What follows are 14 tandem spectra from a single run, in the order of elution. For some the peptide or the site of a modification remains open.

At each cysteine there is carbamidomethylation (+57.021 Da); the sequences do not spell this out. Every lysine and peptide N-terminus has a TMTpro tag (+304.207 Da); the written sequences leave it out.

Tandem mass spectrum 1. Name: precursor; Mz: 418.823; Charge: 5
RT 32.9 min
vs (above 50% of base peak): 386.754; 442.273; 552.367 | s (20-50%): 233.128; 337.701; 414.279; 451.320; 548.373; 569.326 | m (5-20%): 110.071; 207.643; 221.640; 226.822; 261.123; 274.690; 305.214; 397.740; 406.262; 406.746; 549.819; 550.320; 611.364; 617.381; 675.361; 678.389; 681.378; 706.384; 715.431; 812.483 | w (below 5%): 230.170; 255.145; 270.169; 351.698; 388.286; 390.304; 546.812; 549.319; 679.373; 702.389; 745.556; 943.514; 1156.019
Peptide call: QPNADIGMM[Oxidation]YTPK [very low]; QPNADIGM[Oxidation]MYTPK [very low]
The fragments leave the site open.
Ion assignments for the first candidate: 274.690: y2++ | 305.214: intact tag | 397.740: y4-H2O++ | 406.746: y4++ | 451.320: y1 | 548.373: y2 | 812.483: y4 | 943.514: b6

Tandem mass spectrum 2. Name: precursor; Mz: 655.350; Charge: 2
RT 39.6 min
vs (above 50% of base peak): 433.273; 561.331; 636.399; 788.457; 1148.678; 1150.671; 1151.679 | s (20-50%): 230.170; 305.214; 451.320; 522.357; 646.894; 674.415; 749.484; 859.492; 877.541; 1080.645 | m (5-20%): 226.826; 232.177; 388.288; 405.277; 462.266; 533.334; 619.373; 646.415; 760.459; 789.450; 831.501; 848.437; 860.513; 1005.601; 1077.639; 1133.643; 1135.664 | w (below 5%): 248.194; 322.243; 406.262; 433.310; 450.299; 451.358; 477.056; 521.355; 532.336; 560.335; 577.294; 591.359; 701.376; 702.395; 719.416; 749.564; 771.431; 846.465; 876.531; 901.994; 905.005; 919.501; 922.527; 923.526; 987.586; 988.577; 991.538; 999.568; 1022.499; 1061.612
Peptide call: EVAEDSSLR [fairly high]
Ion assignments: 305.214: intact tag | 406.262: a1 | 462.266: y4 | 533.334: b2 | 577.294: y5 | 848.437: b5 | 1022.499: b7

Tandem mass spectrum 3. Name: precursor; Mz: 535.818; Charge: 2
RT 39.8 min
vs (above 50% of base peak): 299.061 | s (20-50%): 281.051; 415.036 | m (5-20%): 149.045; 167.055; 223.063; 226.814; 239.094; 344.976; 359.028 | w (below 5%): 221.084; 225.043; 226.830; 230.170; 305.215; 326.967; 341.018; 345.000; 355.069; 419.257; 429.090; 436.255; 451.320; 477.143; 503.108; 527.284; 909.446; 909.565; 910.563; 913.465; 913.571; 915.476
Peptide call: none found

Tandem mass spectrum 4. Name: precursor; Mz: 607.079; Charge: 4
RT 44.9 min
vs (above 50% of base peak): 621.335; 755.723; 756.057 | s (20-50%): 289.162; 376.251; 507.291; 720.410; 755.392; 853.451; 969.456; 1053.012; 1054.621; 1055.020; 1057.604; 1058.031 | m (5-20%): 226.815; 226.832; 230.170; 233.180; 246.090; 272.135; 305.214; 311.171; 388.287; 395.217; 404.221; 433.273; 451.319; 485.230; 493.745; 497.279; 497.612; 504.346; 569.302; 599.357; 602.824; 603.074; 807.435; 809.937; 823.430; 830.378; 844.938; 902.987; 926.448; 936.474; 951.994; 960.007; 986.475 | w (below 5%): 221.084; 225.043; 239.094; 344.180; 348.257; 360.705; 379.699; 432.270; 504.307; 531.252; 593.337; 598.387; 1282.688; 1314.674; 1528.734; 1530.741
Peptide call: AMNVSEAKPM[Oxidation]APRENR [high]
Ion assignments: 246.090: internal MN | 272.135: y2-NH3 | 289.162: y2 | 305.214: intact tag | 348.257: a1 | 376.251: b1 | 485.230: y8-NH3++ | 493.745: y8++ | 497.279: y10+++ | 497.612: y10+++ 13C | 504.346: internal AK | 507.291: b2 | 569.302: y12+++ | 593.337: a3 | 602.824: precursor-NH3++++ | 603.074: precursor-NH3++++ 13C | 621.335: b3 | 807.435: b5 | 809.937: y11++ | 844.938: y12-NH3++ | 853.451: y12++ | 902.987: y13++ | 936.474: b6 | 960.007: y14++ | 969.456: y8-NH3 | 986.475: y8

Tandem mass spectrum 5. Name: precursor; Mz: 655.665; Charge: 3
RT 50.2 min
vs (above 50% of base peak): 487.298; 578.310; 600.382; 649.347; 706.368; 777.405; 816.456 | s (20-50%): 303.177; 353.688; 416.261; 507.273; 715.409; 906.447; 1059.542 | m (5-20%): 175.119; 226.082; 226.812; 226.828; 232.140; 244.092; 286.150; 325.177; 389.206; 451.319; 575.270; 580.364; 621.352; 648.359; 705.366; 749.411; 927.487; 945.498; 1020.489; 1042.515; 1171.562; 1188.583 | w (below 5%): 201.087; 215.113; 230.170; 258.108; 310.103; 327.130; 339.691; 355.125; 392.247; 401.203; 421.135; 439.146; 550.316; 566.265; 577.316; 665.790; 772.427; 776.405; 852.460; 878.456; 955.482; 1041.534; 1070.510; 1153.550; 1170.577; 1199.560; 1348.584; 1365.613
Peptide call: SDAAGAENETDIAIAGR [high]
Ion assignments: 175.119: y1 | 201.087: internal AE | 215.113: y2-NH3 | 226.082: internal EN-H2O | 232.140: y2 | 244.092: internal EN | 258.108: internal DAA | 286.150: y3-NH3 | 303.177: y3 | 392.247: b1 | 401.203: internal TDIA | 416.261: y4 | 487.298: y5 | 507.273: b2 | 550.316: a3 | 578.310: b3 | 600.382: y6 | 621.352: a4 | 649.347: b4 | 706.368: b5 | 715.409: y7 | 749.411: a6 | 777.405: b6 | 816.456: y8 | 878.456: a7 | 906.447: b7 | 927.487: y9-H2O | 945.498: y9 | 1020.489: b8 | 1041.534: y10-H2O | 1042.515: y10-NH3 | 1059.542: y10 | 1170.577: y11-H2O | 1171.562: y11-NH3 | 1188.583: y11 | 1348.584: b11-NH3 | 1365.613: b11

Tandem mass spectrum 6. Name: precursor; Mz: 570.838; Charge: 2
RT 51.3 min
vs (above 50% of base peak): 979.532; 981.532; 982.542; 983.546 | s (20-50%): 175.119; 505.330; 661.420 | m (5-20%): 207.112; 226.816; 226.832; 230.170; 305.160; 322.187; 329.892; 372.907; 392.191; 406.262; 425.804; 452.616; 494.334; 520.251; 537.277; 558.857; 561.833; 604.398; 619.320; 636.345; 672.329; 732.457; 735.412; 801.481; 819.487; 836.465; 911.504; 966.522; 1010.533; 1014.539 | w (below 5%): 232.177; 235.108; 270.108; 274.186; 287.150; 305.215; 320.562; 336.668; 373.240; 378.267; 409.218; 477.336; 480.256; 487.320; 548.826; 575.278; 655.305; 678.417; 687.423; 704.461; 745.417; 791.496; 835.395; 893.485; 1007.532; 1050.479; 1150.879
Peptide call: TVVGASFR [high]
Ion assignments: 175.119: y1 | 305.160: y2-NH3 | 305.215: intact tag | 322.187: y2 | 378.267: a1 | 392.191: y3-NH3 | 406.262: b1 | 409.218: y3 | 477.336: a2 | 480.256: y4 | 487.320: b2-H2O | 505.330: b2 | 520.251: y5-NH3 | 537.277: y5 | 561.833: precursor-H2O++ | 604.398: b3 | 619.320: y6-NH3 | 636.345: y6 | 661.420: b4 | 704.461: a5 | 732.457: b5 | 735.412: y7 | 791.496: a6 | 801.481: b6-H2O | 819.487: b6

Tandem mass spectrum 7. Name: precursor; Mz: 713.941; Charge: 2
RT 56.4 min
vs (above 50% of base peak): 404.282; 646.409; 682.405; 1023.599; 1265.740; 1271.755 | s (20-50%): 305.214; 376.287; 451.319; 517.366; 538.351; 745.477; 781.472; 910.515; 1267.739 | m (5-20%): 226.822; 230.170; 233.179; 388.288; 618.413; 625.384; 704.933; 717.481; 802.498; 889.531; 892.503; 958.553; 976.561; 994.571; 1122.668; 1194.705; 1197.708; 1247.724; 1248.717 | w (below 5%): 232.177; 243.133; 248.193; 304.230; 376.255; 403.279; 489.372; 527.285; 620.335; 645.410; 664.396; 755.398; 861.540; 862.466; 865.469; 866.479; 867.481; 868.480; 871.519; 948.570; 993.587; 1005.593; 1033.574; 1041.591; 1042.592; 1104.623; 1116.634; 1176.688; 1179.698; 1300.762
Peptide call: VIEVGSSK [high]
Ion assignments: 243.133: internal IE | 305.214: intact tag | 376.287: a1 | 404.282: b1 | 451.319: y1 | 489.372: a2 | 517.366: b2 | 538.351: y2 | 618.413: a3 | 625.384: y3 | 646.409: b3 | 664.396: y4-H2O | 682.405: y4 | 704.933: precursor-H2O++ | 717.481: a4 | 745.477: b4 | 781.472: y5 | 802.498: b5 | 861.540: a6 | 871.519: b6-H2O | 889.531: b6 | 892.503: y6-H2O | 910.515: y6 | 948.570: a7 | 958.553: b7-H2O | 976.561: b7 | 1005.593: y7-H2O | 1023.599: y7

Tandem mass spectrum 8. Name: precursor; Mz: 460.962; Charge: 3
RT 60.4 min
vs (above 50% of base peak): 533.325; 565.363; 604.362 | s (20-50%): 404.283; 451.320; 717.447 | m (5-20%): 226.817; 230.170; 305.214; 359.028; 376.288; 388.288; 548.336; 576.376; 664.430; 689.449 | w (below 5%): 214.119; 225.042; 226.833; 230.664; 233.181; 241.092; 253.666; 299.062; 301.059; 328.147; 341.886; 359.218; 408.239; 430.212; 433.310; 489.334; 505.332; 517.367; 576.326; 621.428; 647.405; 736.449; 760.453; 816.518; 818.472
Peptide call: VEAIVNK [high]
Ion assignments: 214.119: internal VN | 305.214: intact tag | 376.288: a1 | 404.283: b1 | 433.310: y1-H2O | 451.320: y1 | 505.332: a2 | 533.325: b2 | 548.336: y2-NH3 | 565.363: y2 | 604.362: b3 | 647.405: y3-NH3 | 664.430: y3 | 689.449: a4 | 717.447: b4 | 816.518: b5

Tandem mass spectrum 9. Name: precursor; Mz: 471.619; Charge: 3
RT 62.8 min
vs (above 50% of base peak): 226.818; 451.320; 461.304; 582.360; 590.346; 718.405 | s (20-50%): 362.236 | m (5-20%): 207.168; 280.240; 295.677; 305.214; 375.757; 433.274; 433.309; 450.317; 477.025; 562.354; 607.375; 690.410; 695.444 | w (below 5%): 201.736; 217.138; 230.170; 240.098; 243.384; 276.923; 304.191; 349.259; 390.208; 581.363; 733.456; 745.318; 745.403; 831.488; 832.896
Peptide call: GVEQLMK [high]
Ion assignments: 305.214: intact tag | 362.236: b1 | 433.309: a2 | 451.320: y1 | 461.304: b2 | 562.354: a3 | 582.360: y2 | 590.346: b3 | 690.410: a4 | 695.444: y3 | 718.405: b4 | 831.488: b5

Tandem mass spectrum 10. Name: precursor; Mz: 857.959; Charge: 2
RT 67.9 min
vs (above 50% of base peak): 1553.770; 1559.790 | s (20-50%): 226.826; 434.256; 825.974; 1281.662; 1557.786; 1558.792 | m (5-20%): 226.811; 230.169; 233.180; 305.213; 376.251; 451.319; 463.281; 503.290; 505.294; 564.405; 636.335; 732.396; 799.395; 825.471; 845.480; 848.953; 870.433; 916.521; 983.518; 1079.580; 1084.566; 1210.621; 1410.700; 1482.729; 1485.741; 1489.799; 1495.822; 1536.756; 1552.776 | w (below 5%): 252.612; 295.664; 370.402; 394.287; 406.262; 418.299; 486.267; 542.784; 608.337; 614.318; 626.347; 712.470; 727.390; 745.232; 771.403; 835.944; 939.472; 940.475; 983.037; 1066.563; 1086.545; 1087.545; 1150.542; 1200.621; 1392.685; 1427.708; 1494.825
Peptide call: EAMYALTQQSLR [high]
Ion assignments: 305.213: intact tag | 406.262: a1 | 434.256: b1 | 486.267: y4-NH3 | 503.290: y4 | 505.294: b2 | 608.337: a3 | 614.318: y5-NH3 | 636.335: b3 | 732.396: y6 | 771.403: a4 | 799.395: b4 | 845.480: y7 | 848.953: precursor-H2O++ | 870.433: b5 | 916.521: y8 | 983.518: b6 | 1066.563: b7-H2O | 1079.580: y9 | 1084.566: b7 | 1210.621: y10 | 1281.662: y11 | 1410.700: b10-NH3 | 1427.708: b10

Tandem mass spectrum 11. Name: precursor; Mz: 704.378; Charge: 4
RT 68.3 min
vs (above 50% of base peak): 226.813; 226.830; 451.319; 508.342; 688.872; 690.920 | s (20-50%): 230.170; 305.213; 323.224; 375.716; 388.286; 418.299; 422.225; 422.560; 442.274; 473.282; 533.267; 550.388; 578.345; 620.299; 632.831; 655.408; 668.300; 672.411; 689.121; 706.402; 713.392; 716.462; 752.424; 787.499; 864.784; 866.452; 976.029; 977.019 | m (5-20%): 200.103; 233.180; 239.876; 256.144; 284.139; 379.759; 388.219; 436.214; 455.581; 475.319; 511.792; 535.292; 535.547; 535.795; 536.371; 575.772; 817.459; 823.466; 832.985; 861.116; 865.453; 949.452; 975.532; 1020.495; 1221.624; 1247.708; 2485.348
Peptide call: TTAQIEKPWMADTISPSSSR [fairly high]
Ion assignments: 305.213: intact tag | 436.214: y4 | 533.267: y5 | 578.345: b3 | 620.299: y6 | 690.920: b7++ | 706.402: b4 | 949.452: y9 | 1020.495: y10

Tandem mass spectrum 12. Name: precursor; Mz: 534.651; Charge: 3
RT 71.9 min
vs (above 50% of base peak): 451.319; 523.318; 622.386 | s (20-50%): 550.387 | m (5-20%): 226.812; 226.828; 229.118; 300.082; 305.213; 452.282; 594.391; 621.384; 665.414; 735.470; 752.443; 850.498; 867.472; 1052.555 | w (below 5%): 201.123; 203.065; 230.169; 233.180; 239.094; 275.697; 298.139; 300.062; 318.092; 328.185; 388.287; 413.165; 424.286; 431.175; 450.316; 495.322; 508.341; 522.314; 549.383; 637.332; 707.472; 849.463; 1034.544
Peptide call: FAVIDSDVK [high]
Ion assignments: 201.123: internal ID-CO | 203.065: internal DS | 229.118: internal ID | 275.697: y2++ | 300.082: internal DSD-H2O | 305.213: intact tag | 318.092: internal DSD | 328.185: internal VID | 424.286: a1 | 431.175: internal IDSD | 451.319: y1 | 452.282: b1 | 495.322: a2 | 523.318: b2 | 550.387: y2 | 594.391: a3 | 622.386: b3 | 665.414: y3 | 707.472: a4 | 735.470: b4 | 752.443: y4 | 849.463: y5-H2O | 850.498: b5 | 867.472: y5 | 1034.544: b7-H2O | 1052.555: b7

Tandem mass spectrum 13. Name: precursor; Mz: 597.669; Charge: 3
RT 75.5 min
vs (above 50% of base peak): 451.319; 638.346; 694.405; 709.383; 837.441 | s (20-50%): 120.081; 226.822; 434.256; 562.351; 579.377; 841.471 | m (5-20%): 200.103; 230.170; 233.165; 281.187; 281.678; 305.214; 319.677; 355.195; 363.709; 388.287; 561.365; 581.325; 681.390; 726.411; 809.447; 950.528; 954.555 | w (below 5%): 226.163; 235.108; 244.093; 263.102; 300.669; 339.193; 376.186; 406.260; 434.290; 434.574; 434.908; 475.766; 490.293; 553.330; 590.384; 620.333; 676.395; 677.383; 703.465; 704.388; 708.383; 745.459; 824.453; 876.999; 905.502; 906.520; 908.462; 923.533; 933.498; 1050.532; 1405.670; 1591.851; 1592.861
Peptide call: EFGAQLFDQK [high]
Ion assignments: 120.081: immonium F | 200.103: internal AQ | 226.163: y1++ | 235.108: internal FD-CO | 244.093: internal DQ | 263.102: internal FD | 281.678: y2-NH3++ | 305.214: intact tag | 339.193: y3-NH3++ | 376.186: internal LFD | 406.260: a1 | 434.256: b1 | 434.290: y1-NH3 | 451.319: y1 | 553.330: a2 | 561.365: y2-H2O | 562.351: y2-NH3 | 579.377: y2 | 581.325: b2 | 620.333: b3-H2O | 638.346: b3 | 676.395: y3-H2O | 677.383: y3-NH3 | 681.390: a4 | 694.405: y3 | 709.383: b4 | 809.447: a5 | 824.453: y4-NH3 | 837.441: b5 | 841.471: y4 | 933.498: b6-NH3 | 950.528: b6 | 954.555: y5

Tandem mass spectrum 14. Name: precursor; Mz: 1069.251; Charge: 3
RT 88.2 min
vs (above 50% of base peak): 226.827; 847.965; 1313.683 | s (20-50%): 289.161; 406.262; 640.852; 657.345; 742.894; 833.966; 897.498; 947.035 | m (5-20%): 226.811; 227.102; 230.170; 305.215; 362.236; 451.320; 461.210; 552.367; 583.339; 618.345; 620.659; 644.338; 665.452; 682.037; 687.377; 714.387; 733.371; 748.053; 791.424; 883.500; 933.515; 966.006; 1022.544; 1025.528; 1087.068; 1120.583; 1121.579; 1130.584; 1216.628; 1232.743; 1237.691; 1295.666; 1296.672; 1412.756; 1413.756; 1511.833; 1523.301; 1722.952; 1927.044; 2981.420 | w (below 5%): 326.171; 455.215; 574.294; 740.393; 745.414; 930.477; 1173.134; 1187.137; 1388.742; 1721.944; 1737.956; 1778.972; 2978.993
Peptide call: TPDDKDFGPLVVPPGEVFLLGDNR [high]
Ion assignments: 289.161: y2 | 305.215: intact tag | 406.262: b1 | 461.210: y4 | 574.294: y5 | 583.339: b5++ | 618.345: b3 | 640.852: b6++ | 657.345: y12++ | 687.377: y6 | 714.387: b7++ | 733.371: b4 | 742.894: b8++ | 791.424: b9++ | 847.965: b10++ | 897.498: b11++ | 933.515: y8 | 947.035: b12++ | 1216.628: y11 | 1295.666: y12-H2O | 1296.672: y12-H2O 13C | 1313.683: y12 | 1412.756: y13 | 1413.756: y13 13C | 1511.833: y14 | 1721.944: y16 | 1722.952: y16 13C | 1778.972: y17

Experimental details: Sampled organism(s): Bdellovibrio bacteriovorus HD100. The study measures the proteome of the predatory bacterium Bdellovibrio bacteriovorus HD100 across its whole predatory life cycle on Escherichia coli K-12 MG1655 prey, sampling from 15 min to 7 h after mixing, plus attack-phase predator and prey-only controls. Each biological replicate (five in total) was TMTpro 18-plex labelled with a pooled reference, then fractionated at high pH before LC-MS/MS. Sample conditions: strain: HD100 and K-12 MG1655; material: cell pellet; genotype: wild type; medium: Ca/HEPES buffer. Protein digestion was performed with trypsin. The experiment used Orbitrap Fusion Lumos as its mass spectrometer.